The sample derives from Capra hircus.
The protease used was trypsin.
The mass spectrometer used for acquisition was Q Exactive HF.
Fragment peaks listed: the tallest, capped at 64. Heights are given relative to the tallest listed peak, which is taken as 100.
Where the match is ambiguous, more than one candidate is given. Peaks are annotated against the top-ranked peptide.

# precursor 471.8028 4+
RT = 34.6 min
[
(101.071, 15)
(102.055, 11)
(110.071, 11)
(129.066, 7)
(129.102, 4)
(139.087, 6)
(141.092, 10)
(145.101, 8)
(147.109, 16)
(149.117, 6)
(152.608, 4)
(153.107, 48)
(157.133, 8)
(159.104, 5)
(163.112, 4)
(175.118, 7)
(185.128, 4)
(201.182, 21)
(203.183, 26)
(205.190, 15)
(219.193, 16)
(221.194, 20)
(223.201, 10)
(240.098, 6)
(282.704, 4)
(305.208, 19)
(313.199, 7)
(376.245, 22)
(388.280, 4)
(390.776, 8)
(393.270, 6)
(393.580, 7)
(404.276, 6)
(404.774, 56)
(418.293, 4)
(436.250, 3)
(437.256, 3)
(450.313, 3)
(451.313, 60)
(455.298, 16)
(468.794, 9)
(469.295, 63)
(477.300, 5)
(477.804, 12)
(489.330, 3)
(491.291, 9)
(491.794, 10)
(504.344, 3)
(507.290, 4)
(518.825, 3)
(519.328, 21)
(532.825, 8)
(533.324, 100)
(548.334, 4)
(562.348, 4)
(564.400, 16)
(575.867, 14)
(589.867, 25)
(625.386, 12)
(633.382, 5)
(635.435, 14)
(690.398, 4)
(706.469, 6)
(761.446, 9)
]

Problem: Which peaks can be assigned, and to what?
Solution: immonium Q at 101.07, immonium E at 102.06, int. LA-CO at 157.13, int. LA at 185.13, y2^2+ at 282.70, intact tag at 305.21, b1 at 376.25, b2^2+ at 404.77, y1 at 451.31, b3^2+ at 469.30, b4^2+ at 533.32, int. K[+304.2054]E at 562.35, y2 at 564.40, b5^2+ at 589.87, b6^2+ at 625.39, y3 at 635.44, int. K[+304.2054]EQ at 690.40, y4 at 706.47

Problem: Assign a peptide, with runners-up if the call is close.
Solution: [+304.2054]-AK[+304.2054]EQLAALK[+304.2054]
Chance of being right: 98%

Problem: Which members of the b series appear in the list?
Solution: b1, b2, b3, b4, b5 and b6.

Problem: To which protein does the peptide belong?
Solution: ATPase inhibitor, mitochondrial (ATP5IF1, A0A452DUN3), residues 63 to 71.

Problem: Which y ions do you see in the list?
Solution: y1, y2, y3 and y4.

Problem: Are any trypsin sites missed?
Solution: missed=1; after K2.